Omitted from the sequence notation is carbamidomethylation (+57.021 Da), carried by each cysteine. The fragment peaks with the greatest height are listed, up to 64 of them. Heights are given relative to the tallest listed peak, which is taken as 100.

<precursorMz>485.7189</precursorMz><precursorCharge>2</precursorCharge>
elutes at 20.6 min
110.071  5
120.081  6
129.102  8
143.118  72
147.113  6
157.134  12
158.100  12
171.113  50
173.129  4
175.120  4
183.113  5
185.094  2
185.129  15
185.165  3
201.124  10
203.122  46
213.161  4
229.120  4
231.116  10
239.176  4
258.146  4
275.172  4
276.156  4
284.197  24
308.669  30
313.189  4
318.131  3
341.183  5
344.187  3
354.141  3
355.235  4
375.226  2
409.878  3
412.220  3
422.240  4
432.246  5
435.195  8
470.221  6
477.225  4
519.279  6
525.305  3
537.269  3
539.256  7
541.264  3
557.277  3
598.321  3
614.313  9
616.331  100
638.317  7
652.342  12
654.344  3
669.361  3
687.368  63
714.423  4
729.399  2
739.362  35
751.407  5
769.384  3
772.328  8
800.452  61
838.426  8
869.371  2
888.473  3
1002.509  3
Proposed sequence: TPGDFYDR
P(correct): 0.85
PTMs: none; Theoretical neutral mass: 969.4192 Da; Precursor error: +4.2 ppm; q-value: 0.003; Measured neutral mass: 969.423 Da; Stretches of unproven order: G3-D7
Peak identities: 120.081: imm(F), 171.113: a2, 175.120: y1, 435.195: y7²⁺, 772.328: y6, 869.371: y7
Likely interfering peptide: AVIAPSGVEK, charge 2, m/z 485.78; its peaks: 147.113: y1, 276.156: y2, 284.197: b3, 355.235: b4, 375.226: y3, 432.246: y4, 519.279: y5, 616.331: y6, 687.368: y7, 800.452: y8

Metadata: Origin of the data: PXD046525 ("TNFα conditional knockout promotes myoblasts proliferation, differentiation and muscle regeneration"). The analysed material came from Mus musculus. Sample conditions: material: primary myoblasts; genotype: floxed control (Tnf flox); time: 2 days differentiation; extract: cytoplasmic protein fraction. Peptides were produced with trypsin as the protease. Which instrument and fragmentation? Orbitrap Exploris 480 and HCD.